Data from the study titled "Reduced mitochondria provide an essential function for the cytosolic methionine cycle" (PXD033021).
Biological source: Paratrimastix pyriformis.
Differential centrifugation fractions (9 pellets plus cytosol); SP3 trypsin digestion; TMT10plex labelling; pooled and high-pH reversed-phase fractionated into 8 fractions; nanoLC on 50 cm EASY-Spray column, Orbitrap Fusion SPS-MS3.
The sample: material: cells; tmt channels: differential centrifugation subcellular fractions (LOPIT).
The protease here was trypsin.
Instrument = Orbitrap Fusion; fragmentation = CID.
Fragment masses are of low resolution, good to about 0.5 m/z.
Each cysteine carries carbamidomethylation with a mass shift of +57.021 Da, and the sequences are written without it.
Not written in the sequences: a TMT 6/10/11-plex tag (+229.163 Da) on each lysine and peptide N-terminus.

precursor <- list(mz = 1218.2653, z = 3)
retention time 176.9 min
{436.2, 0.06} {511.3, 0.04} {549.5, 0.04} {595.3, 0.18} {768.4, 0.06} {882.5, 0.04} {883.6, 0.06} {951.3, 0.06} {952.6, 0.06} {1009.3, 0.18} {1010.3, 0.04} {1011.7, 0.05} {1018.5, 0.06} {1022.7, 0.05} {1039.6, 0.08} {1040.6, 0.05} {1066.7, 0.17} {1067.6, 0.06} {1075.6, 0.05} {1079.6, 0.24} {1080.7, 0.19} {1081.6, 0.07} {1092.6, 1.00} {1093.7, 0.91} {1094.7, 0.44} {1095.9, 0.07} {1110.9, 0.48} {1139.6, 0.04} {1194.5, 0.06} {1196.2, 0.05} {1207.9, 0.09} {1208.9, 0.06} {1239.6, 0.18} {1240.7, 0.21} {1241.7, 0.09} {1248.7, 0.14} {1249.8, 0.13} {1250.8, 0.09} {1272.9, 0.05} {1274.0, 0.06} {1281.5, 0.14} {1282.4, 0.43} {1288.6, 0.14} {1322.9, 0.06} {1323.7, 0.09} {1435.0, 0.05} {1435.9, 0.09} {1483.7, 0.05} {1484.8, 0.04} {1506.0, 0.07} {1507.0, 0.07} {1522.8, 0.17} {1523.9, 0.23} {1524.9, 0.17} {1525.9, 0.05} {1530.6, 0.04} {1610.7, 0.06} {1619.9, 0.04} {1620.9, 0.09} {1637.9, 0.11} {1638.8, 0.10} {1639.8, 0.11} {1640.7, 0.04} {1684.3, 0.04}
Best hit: YTTPCVQCPSVDPLWNAGEGVPIDAFLFGGR
Est. probability: 0.90
Runners-up: -
Modified residues: only the fixed ones | Calculated monoisotopic mass: 3651.7693 Da | Explained intensity: 34% | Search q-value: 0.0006 | Protein match: phosphoenolpyruvate carboxykinase (GTP) (PAPYR_1883, A0ABQ8UUK3) | Residues: 475-505
Ion assignments:
ion	m/z
y4	436.2
y5	549.5
b3	595.3
y8	882.5
y10-NH3	1075.6
b7	1079.6
b7 isotope	1080.7
y10	1092.6
y23^2+	1207.9
b8	1239.6
y12	1248.7
y12 isotope	1249.8
b21^2+	1281.5
b11	1522.8
y16	1619.9
b12	1637.9
b12 isotope	1638.8